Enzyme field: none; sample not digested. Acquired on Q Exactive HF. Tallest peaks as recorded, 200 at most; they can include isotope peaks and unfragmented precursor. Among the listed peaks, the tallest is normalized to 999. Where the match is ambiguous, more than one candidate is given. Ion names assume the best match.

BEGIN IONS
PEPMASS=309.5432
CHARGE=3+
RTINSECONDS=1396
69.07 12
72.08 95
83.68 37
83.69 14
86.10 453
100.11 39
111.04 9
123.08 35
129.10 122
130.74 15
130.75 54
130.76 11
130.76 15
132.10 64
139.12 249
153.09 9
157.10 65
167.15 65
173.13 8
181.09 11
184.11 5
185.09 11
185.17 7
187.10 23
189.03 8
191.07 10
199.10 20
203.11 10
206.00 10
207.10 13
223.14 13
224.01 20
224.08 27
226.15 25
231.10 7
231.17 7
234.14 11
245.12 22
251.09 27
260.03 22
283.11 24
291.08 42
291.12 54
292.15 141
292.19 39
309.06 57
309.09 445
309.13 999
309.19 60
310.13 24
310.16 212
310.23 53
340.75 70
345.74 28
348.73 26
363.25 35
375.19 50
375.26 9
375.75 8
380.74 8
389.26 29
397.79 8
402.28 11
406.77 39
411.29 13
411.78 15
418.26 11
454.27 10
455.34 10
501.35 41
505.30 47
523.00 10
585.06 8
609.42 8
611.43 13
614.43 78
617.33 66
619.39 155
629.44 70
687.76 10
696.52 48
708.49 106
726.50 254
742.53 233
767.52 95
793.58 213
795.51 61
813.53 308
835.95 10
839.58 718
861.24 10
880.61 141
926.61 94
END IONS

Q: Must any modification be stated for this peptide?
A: No, none to report.

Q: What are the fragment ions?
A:
m/z 132.10: y1
m/z 231.17: y2
m/z 614.43: y5
m/z 742.53: y6
m/z 839.58: y7
m/z 185.09: b2
m/z 157.10: b3 2+
m/z 348.73: b6 2+
m/z 795.51: b7
m/z 363.25: y6-NH3 2+
m/z 411.78: y7-NH3 2+
m/z 389.26: b7-H2O 2+
m/z 767.52: a7
m/z 926.61: parent
m/z 708.49: internal PKVRKV
m/z 72.08: imm. V
m/z 86.10: imm. L/I

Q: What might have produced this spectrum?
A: SPKVRKVL
Match confidence: 95%

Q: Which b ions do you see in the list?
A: b2, b3, b6 and b7.

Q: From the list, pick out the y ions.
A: y1, y2, y5, y6 and y7.